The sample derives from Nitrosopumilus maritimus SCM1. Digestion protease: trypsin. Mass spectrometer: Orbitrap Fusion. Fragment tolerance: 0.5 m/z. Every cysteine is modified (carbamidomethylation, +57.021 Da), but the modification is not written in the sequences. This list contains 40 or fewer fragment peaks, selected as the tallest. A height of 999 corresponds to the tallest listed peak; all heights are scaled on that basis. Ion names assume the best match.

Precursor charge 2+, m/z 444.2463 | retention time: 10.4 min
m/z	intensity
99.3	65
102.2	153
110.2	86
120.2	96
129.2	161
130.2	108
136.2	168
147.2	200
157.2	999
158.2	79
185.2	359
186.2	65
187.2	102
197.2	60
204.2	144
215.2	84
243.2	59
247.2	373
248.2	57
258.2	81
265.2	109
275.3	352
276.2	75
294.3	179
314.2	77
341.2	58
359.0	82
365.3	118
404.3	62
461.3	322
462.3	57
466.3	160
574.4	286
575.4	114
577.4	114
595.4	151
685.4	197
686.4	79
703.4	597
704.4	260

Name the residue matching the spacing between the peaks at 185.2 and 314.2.
Subtraction gives 129.0, which matches the residue mass of glutamate (E) (129.0).

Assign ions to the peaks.
129.2 = y1-H2O, 147.2 = y1, 157.2 = a2, 185.2 = b2, 187.2 = y2-NH3, 204.2 = y2, 258.2 = y3-NH3, 275.3 = y3, 314.2 = b3, 404.3 = y4, 461.3 = y5, 462.3 = y5 iso1, 466.3 = b5-H2O, 574.4 = y6, 575.4 = y6 iso1, 595.4 = b6-H2O, 685.4 = y7-H2O, 703.4 = y7, 704.4 = y7 iso1

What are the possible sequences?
{"AIELGEAGK": "99%"}

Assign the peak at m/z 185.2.
The ion b2 accounts for m/z 185.2: the first 2 residues (AI), charge 1+.

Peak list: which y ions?
y1, y2, y3, y4, y5, y6 and y7.

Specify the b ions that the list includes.
b2 and b3.

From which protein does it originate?
pyruvate, phosphate dikinase (Nmar_0951, A9A2D6), residues 417 to 425.